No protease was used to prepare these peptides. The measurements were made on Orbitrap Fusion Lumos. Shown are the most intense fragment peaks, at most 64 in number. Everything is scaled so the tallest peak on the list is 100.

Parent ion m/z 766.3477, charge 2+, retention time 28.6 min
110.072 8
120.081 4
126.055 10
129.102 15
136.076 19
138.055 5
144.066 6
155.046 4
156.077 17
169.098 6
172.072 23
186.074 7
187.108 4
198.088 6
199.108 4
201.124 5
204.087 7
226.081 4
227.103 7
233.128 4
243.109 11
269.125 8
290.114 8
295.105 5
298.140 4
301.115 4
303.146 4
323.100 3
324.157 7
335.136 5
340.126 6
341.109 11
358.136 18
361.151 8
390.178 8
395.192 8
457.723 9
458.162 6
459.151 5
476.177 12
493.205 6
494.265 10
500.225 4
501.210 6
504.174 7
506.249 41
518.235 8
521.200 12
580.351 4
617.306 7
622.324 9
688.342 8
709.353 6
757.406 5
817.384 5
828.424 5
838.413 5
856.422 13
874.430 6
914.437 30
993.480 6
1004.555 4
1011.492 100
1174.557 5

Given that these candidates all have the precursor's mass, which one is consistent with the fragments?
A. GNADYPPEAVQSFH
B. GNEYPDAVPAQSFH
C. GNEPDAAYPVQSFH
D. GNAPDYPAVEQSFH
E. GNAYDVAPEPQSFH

A.

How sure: 99%
What each peak is: 156.077 = y1, 303.146 = y2, 390.178 = y3, 518.235 = y4, 617.306 = y5, 688.342 = y6, 817.384 = y7, 914.437 = y8, 457.723 = y8²⁺, 1011.492 = y9, 506.249 = y9²⁺, 1174.557 = y10, 172.072 = b2, 243.109 = b3, 358.136 = b4, 521.200 = b5, 500.225 = y4-H2O, 501.210 = y4-NH3, 993.480 = y9-H2O, 155.046 = b2-NH3, 226.081 = b3-NH3, 340.126 = b4-H2O, 341.109 = b4-NH3, 504.174 = b5-NH3, 493.205 = a5, 199.108 = PE-CO internal, 227.103 = PE internal, 298.140 = PEA internal, 301.115 = NAD internal, 324.157 = PPE internal, 395.192 = PPEA internal, 494.265 = PPEAV internal, 622.324 = PPEAVQ internal, 110.072 = imm(H), 120.081 = imm(F), 136.076 = imm(Y)